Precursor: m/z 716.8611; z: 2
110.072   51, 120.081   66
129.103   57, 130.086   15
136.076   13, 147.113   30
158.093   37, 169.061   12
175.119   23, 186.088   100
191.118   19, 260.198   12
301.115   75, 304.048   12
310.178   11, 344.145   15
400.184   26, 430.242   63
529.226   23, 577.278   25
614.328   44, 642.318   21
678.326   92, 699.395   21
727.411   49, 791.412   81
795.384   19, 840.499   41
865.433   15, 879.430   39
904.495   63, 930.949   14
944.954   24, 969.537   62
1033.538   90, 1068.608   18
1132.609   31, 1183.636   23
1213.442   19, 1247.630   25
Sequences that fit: {"NADVELITM[Oxidation]PSAR": "99%"}
Error: +3.4 ppm
Source protein: Oligopeptide/dipeptide ABC transporter, periplasmic oligopeptide/dipeptide-binding protein (DVU_0169, Q72FP4)
Species: Nitratidesulfovibrio vulgaris
Precursor neutral mass: 1431.708 Da
Fragment matches: y1 = 175.119, y4 = 430.242, y5 = 577.278, y6 = 678.326, y7 = 791.412, y8 = 904.495, y9 = 1033.538, y10 = 1132.609, y11 = 1247.630, b2 = 186.088, b3 = 301.115, b4 = 400.184, b5 = 529.226, y6-CH4SO = 614.328, y7-CH4SO = 727.411, y8-CH4SO = 840.499, y9-CH4SO = 969.537, y10-CH4SO = 1068.608, y11-CH4SO = 1183.636, b2-NH3 = 169.061, a2 = 158.093, internal DVE = 344.145

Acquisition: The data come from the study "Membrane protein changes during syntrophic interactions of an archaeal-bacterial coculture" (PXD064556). Species listed for the study: Nitratidesulfovibrio vulgaris str. Hildenborough and Methanococcus maripaludis S2. The study examines how membrane proteins change when the methanogenic archaeon Methanococcus maripaludis grows in syntrophic coculture with the bacterium Desulfovibrio vulgaris. Monocultures of each partner and cocultures were grown anaerobically in CCMA medium to stationary phase, in 5 biological replicates each, and analysed by label-free proteomics. Experimental condition: material: whole cells; medium: CCMA medium, anaerobic, 37 °C; time: stationary phase. enzyme=trypsin. Run on Orbitrap Exploris 480, fragmented with HCD.